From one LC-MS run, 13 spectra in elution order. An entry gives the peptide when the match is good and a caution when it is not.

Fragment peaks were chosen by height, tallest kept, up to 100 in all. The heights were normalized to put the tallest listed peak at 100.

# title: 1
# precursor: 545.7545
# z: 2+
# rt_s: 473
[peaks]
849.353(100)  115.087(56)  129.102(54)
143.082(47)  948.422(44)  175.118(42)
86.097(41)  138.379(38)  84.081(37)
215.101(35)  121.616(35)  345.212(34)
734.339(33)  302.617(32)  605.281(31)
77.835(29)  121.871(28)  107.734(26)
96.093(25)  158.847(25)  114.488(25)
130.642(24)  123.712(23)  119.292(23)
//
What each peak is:
605.281,y5
734.339,y6
849.353,y7
948.422,y8
143.082,b2
115.087,a2
Hits:
1) AAVDEEERTA (strong)
Modifications: none
Monoisotopic mass: 1089.4938 Da
Precursor mass error: +0.6 ppm

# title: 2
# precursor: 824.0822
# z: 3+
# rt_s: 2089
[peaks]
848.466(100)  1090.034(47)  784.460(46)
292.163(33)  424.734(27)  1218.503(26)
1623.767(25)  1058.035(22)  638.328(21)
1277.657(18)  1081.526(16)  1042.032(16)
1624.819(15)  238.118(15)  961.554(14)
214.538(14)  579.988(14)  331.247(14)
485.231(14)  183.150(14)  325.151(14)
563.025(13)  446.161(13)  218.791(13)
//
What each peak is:
638.328,y5
848.466,y7
424.734,y7++
961.554,y8
1090.034,y21++
292.163,b2
1058.035,y21-CH4SO++
1081.526,y21-NH3++
485.231,int PSASAA
Hits:
1) YKPSASAAAGPTYEDIPLTSM(ox)RK (weak)

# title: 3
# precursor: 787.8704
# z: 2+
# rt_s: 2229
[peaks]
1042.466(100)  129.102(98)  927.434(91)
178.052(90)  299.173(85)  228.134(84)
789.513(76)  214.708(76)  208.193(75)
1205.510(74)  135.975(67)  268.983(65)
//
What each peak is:
927.434,y8
1042.466,y9
1205.510,y10
228.134,b2
299.173,b3
129.102,y1-H2O
Hits:
1) VQAAYDSLNYDTSK (strong)
Modifications: none
Monoisotopic mass: 1573.7260 Da
Precursor mass error: +0.1 ppm

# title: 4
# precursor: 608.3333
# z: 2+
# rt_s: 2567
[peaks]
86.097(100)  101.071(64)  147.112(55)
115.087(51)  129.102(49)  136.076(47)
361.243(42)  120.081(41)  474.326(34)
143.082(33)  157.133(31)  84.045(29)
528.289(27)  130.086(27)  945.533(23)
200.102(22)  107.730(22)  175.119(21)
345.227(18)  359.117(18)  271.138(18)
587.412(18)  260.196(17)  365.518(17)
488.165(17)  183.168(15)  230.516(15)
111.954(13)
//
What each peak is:
147.112,y1
260.196,y2
361.243,y3
474.326,y4
587.412,y5
945.533,y8
143.082,b2
271.138,b3
129.102,y1-H2O
130.086,y1-NH3
528.289,y9-H2O++
115.087,a2
200.102,int AQ
359.117,int NED
84.045,imm E-H2O
86.097,imm L/I
101.071,imm Q
Hits:
1) AAQNEDILTLK (very strong)
Modifications: none
Monoisotopic mass: 1214.6507 Da
Precursor mass error: +1.1 ppm

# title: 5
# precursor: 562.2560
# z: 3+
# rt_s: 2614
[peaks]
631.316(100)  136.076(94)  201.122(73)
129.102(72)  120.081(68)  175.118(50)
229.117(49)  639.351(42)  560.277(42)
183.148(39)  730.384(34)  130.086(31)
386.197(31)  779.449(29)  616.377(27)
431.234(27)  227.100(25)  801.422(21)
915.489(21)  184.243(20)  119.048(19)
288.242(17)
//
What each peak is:
175.118,y1
431.234,y3
560.277,y4
631.316,y5
730.384,y6
801.422,y7
120.081,imm F
136.076,imm Y
Hits:
1) FNAGDYESAVAEQQR (strong)
Modifications: none
Monoisotopic mass: 1683.7489 Da
Precursor mass error: -1.6 ppm

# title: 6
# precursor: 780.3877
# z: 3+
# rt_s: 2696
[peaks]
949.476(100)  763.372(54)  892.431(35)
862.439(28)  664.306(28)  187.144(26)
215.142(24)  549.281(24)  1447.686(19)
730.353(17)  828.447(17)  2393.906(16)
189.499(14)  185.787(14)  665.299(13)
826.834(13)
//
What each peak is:
549.281,y4
664.306,y5
763.372,y6
862.439,y7
949.476,y8
215.142,b2
892.431,b8
730.353,b14-H2O++
187.144,a2
Hits:
1) LTGM(ox)AM(ox)RVPTSNVSVVDLTC(cam)R (strong)
Modifications: oxidation on M4, oxidation on M6 and carbamidomethylation on C20
Monoisotopic mass: 2338.1443 Da
Precursor mass error: -1.3 ppm

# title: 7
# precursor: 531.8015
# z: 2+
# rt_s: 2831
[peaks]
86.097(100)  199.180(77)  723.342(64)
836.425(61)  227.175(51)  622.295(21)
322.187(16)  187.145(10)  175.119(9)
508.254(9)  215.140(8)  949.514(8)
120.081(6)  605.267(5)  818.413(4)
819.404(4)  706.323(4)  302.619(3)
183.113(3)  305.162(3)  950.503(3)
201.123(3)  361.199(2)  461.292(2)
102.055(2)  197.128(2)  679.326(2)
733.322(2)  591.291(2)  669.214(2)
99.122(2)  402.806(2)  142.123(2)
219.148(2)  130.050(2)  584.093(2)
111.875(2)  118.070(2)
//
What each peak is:
175.119,y1
322.187,y2
508.254,y4
622.295,y5
723.342,y6
836.425,y7
949.514,y8
227.175,b2
305.162,y2-NH3
605.267,y5-NH3
818.413,y7-H2O
819.404,y7-NH3
199.180,a2
187.145,int IT-CO
197.128,int IT-H2O
215.140,int IT
86.097,imm L/I
102.055,imm E
120.081,imm F
Hits:
1) LLITNGEFR (very strong)
Modifications: none
Monoisotopic mass: 1061.5869 Da
Precursor mass error: +1.4 ppm

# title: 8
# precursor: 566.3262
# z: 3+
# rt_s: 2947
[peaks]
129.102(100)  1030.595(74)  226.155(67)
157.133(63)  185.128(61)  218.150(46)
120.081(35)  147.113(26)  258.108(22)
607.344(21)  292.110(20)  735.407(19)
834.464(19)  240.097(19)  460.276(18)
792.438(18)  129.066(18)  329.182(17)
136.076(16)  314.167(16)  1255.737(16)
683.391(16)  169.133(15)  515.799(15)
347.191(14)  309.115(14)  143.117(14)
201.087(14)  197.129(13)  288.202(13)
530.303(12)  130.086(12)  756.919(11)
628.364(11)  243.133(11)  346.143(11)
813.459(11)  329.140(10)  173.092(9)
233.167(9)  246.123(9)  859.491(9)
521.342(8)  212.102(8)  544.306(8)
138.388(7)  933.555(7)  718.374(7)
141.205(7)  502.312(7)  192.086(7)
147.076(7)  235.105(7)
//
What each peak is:
147.113,y1
218.150,y2
347.191,y3
460.276,y4
607.344,y5
735.407,y6
834.464,y7
933.555,y8
1030.595,y9
515.799,y9++
1255.737,y11
628.364,y11++
756.919,y13++
792.438,y14++
185.128,b2
314.167,b3
129.102,y1-H2O
130.086,y1-NH3
329.182,y3-H2O
718.374,y6-NH3
683.391,y12-H2O++
157.133,a2
169.133,int PV-CO
173.092,int AE-CO
197.129,int PV
201.087,int AE
226.155,int PK
240.097,int EQ-H2O
243.133,int LE
258.108,int EQ
521.342,int PKPVV
120.081,imm F
Hits:
1) LAEQPKPVVQFLEAK (very strong)
Modifications: none
Monoisotopic mass: 1695.9560 Da
Precursor mass error: +0.5 ppm

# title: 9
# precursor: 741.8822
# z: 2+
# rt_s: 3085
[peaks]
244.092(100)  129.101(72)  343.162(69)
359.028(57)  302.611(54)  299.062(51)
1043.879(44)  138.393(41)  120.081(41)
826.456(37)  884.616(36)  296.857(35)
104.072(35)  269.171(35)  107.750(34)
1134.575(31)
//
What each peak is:
826.456,y7
244.092,b2
343.162,b3
129.101,y1-H2O
120.081,imm F
Hits:
1) NEVATAAIFYGQAK (weak)

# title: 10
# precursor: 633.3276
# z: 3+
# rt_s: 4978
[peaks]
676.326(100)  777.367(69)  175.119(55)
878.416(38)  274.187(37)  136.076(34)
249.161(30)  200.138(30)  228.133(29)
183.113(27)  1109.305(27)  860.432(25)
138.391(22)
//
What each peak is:
175.119,y1
274.187,y2
676.326,y6
777.367,y7
878.416,y8
228.133,b2
200.138,a2
Hits:
1) QVLNLASFFTTGTDEVR (strong)
Modifications: none
Monoisotopic mass: 1896.9581 Da
Precursor mass error: +1.5 ppm

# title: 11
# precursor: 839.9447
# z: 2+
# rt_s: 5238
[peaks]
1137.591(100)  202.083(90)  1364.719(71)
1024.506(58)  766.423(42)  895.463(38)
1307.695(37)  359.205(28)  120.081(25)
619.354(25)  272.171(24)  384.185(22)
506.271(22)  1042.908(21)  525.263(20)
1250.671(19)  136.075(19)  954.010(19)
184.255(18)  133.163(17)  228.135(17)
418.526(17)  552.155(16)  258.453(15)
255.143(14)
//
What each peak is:
272.171,y2
359.205,y3
506.271,y4
619.354,y5
766.423,y6
895.463,y7
1024.506,y8
1137.591,y9
1250.671,y10
1307.695,y11
1364.719,y12
202.083,b2
255.143,y2-NH3
525.263,b6-NH3
228.135,int NL
120.081,imm F
Hits:
1) SNLGGLLEEFIFSPR (very strong)
Modifications: none
Monoisotopic mass: 1677.8726 Da
Precursor mass error: +1.3 ppm

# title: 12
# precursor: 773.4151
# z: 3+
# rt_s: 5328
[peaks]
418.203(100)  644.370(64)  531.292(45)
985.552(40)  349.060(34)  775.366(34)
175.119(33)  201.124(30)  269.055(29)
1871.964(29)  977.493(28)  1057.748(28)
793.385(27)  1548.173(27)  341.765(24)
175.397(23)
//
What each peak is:
175.119,y1
418.203,y4
531.292,y5
644.370,y6
985.552,y9
793.385,b8
977.493,b10
775.366,b8-H2O
Hits:
1) IYTDASAALAAADVDLLLLGADR (strong)
Modifications: none
Monoisotopic mass: 2317.2165 Da
Precursor mass error: +3.0 ppm

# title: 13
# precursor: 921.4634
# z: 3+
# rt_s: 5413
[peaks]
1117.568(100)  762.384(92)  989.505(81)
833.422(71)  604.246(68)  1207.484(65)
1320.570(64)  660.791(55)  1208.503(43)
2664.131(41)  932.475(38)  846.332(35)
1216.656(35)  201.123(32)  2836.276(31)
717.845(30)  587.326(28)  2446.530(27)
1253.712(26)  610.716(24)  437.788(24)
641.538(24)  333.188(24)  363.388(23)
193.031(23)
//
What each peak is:
333.188,y3
762.384,y7
833.422,y8
932.475,y9
989.505,y10
1117.568,y12
1216.656,y13
846.332,b7
1207.484,b10
604.246,b10++
1320.570,b11
660.791,b11++
Hits:
1) M(ox)HTTTEEVFDIIIVGAGVAGC(cam)VLASR (strong)
Modifications: oxidation on M1 and carbamidomethylation on C21
Monoisotopic mass: 2761.3779 Da
Precursor mass error: -3.4 ppm

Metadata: The biological source of the sample is Aspergillus brasiliensis CBS 101740. Sample conditions: strain: CBS 101740; material: conidia; treatment: pulsed light; dose: 1.24 J/cm2. The sample was digested using trypsin. MS instrument: Q Exactive HF.